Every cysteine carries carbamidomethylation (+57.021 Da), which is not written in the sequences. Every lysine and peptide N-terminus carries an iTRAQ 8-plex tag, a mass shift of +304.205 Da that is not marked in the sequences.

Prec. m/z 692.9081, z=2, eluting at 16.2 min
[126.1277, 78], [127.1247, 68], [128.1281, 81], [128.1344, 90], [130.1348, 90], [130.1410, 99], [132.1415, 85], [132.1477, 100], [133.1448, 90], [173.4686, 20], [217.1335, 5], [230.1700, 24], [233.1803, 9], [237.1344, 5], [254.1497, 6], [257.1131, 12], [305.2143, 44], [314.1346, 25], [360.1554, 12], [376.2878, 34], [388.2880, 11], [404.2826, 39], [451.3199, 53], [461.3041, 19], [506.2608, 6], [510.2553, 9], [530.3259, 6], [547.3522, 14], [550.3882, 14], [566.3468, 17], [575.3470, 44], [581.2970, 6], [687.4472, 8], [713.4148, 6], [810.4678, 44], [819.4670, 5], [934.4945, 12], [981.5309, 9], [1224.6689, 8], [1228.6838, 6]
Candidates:
- VGNPFDK	99%
Elemental formula: C49[13C]14H101N15[15N]2O17
Theoretical neutral mass: 1383.7972 Da
Error: +3.2 ppm
Explained intensity: 27%
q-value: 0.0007
Neutral mass: 1383.802 Da
Order taken from the database: none
Peak annotations:
[126.1277, 78] ?, [127.1247, 68] ?, [128.1281, 81] ?, [128.1344, 90] ?, [130.1348, 90] ?, [130.1410, 99] ?, [132.1415, 85] ?, [132.1477, 100] ?, [133.1448, 90] ?, [173.4686, 20] ?, [217.1335, 5] ?, [230.1700, 24] ?, [233.1803, 9] ?, [237.1344, 5] ?, [254.1497, 6] ?, [257.1131, 12] ?, [305.2143, 44] tag ion, [314.1346, 25] ?, [360.1554, 12] int. PFD, [376.2878, 34] a1, [388.2880, 11] ?, [404.2826, 39] b1, [451.3199, 53] y1, [461.3041, 19] b2, [506.2608, 6] ?, [510.2553, 9] ?, [530.3259, 6] ?, [547.3522, 14] a3, [550.3882, 14] ?, [566.3468, 17] y2, [575.3470, 44] b3, [581.2970, 6] ?, [687.4472, 8] ?, [713.4148, 6] y3, [810.4678, 44] y4, [819.4670, 5] b5, [934.4945, 12] b6, [981.5309, 9] y6, [1224.6689, 8] ?, [1228.6838, 6] ?

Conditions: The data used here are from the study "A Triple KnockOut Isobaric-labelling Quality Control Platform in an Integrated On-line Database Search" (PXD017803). Organism: Saccharomyces cerevisiae. Peptides were produced with trypsin as the protease. These are HCD spectra.